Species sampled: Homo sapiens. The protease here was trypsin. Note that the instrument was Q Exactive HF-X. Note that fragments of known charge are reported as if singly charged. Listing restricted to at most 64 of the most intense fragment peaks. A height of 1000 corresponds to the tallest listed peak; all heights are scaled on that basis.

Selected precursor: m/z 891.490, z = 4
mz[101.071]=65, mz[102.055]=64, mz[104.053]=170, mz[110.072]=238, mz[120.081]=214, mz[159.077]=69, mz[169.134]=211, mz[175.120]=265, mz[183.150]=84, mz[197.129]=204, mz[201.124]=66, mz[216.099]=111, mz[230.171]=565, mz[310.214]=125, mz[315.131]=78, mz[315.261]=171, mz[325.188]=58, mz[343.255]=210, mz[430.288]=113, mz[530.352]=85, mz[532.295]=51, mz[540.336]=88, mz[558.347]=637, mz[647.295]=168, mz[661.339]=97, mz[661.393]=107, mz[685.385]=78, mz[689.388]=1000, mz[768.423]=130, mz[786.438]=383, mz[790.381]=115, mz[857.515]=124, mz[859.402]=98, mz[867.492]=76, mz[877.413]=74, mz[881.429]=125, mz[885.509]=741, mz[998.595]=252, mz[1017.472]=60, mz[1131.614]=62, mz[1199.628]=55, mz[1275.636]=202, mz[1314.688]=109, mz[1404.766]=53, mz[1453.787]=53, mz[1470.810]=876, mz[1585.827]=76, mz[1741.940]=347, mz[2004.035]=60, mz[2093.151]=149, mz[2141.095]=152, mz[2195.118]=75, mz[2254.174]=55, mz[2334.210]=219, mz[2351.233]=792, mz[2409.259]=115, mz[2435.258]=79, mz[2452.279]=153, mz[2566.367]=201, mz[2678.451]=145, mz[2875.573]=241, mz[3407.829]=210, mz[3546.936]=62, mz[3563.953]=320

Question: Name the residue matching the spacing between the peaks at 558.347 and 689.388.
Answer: The peaks are 131.041 apart, matching methionine (M) with residue mass 131.040.

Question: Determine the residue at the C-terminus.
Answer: Residue: arginine (R).

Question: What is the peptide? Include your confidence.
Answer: [TMT6plex]-ISQMPVILTPLHFDRDPLQK[TMT6plex]QPSC[Carbamidomethyl]QR (prob. 0.99)

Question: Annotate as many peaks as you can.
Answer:
101.071: Imm-Q
104.053: Imm-M
110.072: Imm-H
120.081: Imm-F
169.134: int(PV-CO)
175.120: y1
197.129: int(PV)
216.099: int(SQ)
230.171: whole tag
310.214: int(PVI)
315.261: a1
343.255: b1
430.288: b2
530.352: a3
540.336: b3-H2O
558.347: b3
647.295: y5
661.393: a4
689.388: b4
786.438: b5
857.515: a6
867.492: b6-H2O
885.509: b6
998.595: b7
1453.787: y10-NH3
1470.810: y10
1585.827: y11
1741.940: y12
2004.035: y14
2093.151: b16
2141.095: y15
2254.174: y16
2334.210: y17-NH3
2351.233: y17
2435.258: y18-NH3
2452.279: y18
2678.451: y20

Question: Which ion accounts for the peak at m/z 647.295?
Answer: The ion y5 gives the peak at m/z 647.295; it corresponds to the last 5 residues (PSCQR), charge 1+.

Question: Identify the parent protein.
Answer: GMP synthase [glutamine-hydrolyzing] (GMPS, P49915), residues 608 to 633.